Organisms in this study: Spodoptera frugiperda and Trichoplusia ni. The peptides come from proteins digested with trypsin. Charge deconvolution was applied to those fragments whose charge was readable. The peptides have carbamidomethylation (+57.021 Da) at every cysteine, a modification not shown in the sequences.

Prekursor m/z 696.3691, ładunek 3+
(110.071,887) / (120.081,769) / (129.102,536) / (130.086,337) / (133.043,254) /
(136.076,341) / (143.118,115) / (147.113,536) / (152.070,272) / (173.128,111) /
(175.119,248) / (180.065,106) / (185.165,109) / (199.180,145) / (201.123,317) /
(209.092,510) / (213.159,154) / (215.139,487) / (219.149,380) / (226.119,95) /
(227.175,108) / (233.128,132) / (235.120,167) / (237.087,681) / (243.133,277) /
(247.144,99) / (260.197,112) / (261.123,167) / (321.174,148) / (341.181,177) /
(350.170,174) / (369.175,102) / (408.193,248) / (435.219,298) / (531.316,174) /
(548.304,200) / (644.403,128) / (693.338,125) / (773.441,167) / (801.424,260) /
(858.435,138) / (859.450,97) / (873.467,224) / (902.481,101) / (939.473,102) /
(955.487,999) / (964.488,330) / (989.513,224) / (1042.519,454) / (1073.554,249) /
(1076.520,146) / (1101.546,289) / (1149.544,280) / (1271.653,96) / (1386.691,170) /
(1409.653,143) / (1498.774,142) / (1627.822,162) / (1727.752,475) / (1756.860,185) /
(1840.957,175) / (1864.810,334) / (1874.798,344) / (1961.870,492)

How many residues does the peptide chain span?
Residue count: 18.

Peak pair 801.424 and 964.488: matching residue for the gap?
The peaks are 163.064 apart, matching tyrosine (Y) with residue mass 163.063.

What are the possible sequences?
FVTARPEYHLGNIEEALK (confidence 0.99)

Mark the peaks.
mz,ion
110.07,Imm-H
120.08,Imm-F
129.10,y1-H2O+
130.09,y1-NH3+
136.08,Imm-Y
147.11,y1+
219.15,a2+
247.14,b2+
260.20,y2+
801.42,b7+
873.47,y8+
964.49,b8+
1073.55,a9+
1101.55,b9+
1271.65,b11+
1498.77,b13+
1627.82,b14+
1756.86,b15+
1840.96,y16+

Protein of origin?
protein-serine/threonine phosphatase (SFRICE_020230, A0A2H1V6I6, Spodoptera frugiperda), residues 110 to 127 (not unique: other genes encoding it, 1).

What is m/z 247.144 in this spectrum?
Peak at m/z 247.144, assigned b2+: the first 2 residues (FV), charge 1+.